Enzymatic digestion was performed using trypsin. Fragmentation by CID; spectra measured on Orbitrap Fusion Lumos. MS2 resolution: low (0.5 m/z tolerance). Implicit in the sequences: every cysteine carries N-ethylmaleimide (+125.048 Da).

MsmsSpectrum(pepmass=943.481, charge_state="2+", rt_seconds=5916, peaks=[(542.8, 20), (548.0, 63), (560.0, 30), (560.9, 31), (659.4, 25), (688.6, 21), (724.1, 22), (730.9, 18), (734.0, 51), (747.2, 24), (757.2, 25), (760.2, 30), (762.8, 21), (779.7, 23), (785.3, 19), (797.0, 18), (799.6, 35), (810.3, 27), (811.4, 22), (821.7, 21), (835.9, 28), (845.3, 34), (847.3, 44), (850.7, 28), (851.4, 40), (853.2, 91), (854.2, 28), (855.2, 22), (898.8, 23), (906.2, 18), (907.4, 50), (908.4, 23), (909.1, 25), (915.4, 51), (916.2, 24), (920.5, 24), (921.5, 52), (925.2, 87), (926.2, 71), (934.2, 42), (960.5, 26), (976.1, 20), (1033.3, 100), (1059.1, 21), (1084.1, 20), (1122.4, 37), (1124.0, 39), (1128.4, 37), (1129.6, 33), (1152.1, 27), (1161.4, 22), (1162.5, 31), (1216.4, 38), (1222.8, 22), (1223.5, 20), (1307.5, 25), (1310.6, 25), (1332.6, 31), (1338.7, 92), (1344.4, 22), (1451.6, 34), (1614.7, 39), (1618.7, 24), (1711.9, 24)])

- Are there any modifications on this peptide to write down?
  Yes. Modification(s): cyclisation to pyroglutamate on the N-terminus.

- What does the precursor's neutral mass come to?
  It is 1884.947 Da, since (m/z − 1.00728) × 2 gives that value.

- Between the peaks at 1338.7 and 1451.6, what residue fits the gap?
  gap=112.9; residue=leucine or isoleucine (L/I); residue mass=113.1

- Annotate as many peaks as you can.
  548.0 (y4), 734.0 (y6), 847.3 (y7), 1033.3 (y8), 1162.5 (y9), 1332.6 (y11), 730.9 (y12(2+)), 1618.7 (y14), 724.1 (b7), 853.2 (b8), 1338.7 (b12), 1451.6 (b13), 1614.7 (b14), 1711.9 (b15), 934.2 (parent-H2O(2+)), 854.2 (b8 isotope)

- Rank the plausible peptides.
  [-17.0265]-QRTGQGLEWIGEIYPR
Certainty: confident, 99%

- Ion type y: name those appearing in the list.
  y4, y6, y7, y8, y9, y11, y12 and y14.